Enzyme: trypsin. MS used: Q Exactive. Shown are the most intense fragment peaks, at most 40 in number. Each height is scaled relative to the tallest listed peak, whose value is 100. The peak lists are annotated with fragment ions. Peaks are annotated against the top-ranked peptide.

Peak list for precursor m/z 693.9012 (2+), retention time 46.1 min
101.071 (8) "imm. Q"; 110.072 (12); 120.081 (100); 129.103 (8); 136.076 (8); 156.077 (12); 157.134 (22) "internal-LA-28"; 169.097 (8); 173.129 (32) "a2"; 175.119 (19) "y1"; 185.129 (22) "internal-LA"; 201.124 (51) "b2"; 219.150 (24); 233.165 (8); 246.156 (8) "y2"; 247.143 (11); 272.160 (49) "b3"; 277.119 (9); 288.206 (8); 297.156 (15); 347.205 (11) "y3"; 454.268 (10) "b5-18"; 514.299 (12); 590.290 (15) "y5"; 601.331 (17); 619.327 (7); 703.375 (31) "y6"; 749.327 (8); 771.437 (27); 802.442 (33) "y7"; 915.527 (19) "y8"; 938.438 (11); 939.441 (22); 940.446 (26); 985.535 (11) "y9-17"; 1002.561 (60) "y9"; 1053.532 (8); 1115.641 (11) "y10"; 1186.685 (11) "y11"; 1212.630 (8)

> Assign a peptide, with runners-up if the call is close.
SLAISLVLQDTAR
Confidence in the match: 99%
Alternatives: none